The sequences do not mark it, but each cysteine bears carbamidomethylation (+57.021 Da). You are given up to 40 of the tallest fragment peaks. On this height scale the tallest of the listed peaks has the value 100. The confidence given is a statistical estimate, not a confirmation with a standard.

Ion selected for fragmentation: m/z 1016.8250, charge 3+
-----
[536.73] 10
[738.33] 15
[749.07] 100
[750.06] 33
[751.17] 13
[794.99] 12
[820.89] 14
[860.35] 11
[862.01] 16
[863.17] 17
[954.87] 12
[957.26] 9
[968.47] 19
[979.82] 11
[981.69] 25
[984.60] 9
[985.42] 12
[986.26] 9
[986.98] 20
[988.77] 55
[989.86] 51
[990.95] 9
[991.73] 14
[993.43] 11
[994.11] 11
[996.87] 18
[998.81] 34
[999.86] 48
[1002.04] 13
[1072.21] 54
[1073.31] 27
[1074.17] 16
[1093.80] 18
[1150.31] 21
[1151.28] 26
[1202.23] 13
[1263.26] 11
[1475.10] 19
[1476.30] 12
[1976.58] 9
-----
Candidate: TLCEDSDPMDVLVLMQEPILPGCFLR, 60% or other, 40%
Neutral mass: 3047.453 Da
Annotation:
-----
[536.73] 10 <y9^2+>
[738.33] 15 <b13^2+>
[749.07] 100 <y6>
[750.06] 33 <y6 13C>
[751.17] 13 <?>
[794.99] 12 <b14^2+>
[820.89] 14 <b7>
[860.35] 11 <b15^2+>
[862.01] 16 <y7>
[863.17] 17 <?>
[954.87] 12 <?>
[957.26] 9 <y8-18>
[968.47] 19 <?>
[979.82] 11 <b17-18^2+>
[981.69] 25 <?>
[984.60] 9 <?>
[985.42] 12 <?>
[986.26] 9 <?>
[986.98] 20 <?>
[988.77] 55 <b17^2+>
[989.86] 51 <?>
[990.95] 9 <?>
[991.73] 14 <y17-17^2+ or y17-18^2+>
[993.43] 11 <?>
[994.11] 11 <?>
[996.87] 18 <?>
[998.81] 34 <?>
[999.86] 48 <?>
[1002.04] 13 <?>
[1072.21] 54 <y9>
[1073.31] 27 <y9 13C>
[1074.17] 16 <?>
[1093.80] 18 <b19^2+>
[1150.31] 21 <b20^2+>
[1151.28] 26 <?>
[1202.23] 13 <?>
[1263.26] 11 <b11>
[1475.10] 19 <?>
[1476.30] 12 <?>
[1976.58] 9 <b17>
-----

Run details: enzyme=trypsin. MS2 fragmentation method: CID. Expect fragment mass errors of up to 0.5 m/z.